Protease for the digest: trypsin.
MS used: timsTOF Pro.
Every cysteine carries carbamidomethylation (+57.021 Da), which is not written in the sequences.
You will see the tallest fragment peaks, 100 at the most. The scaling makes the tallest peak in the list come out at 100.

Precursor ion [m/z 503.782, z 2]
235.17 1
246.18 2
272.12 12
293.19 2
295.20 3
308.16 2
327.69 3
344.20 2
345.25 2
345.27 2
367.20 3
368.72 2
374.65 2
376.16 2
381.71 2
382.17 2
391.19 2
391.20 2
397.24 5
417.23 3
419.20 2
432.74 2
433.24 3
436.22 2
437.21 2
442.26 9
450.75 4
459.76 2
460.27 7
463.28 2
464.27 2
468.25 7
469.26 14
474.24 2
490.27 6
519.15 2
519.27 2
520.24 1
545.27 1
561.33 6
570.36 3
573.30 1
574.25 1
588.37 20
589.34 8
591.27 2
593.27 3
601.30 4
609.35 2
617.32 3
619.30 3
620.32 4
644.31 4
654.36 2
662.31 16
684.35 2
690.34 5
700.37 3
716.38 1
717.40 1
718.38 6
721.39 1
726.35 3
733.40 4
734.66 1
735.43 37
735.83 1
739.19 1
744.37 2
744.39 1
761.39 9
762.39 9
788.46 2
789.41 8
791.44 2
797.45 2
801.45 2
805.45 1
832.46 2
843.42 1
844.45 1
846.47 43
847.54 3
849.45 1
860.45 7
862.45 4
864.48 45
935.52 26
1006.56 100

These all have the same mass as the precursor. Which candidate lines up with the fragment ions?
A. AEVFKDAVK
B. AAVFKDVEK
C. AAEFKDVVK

The answer is C, AAEFKDVVK. b and y ions with a match: 5 for A, 4 for B and 13 for C.

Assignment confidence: very strong
Fragment ions:
| m/z | ion |
|---|---|
| 246.18 | y2 |
| 345.25 | y3 |
| 460.27 | y4 |
| 588.37 | y5 |
| 735.43 | y6 |
| 864.48 | y7 |
| 432.74 | y7^2 |
| 935.52 | y8 |
| 272.12 | b3 |
| 419.20 | b4 |
| 662.31 | b6 |
| 761.39 | b7 |
| 860.45 | b8 |
| 442.26 | y4-H2O |
| 570.36 | y5-H2O |
| 846.47 | y7-H2O |
| 459.76 | y8-NH3^2 |
| 644.31 | b6-H2O |
| 843.42 | b8-NH3 |
| 832.46 | a8 |
| 1006.56 | precursor |
| 490.27 | int FKDV |
| 520.24 | int EFKD |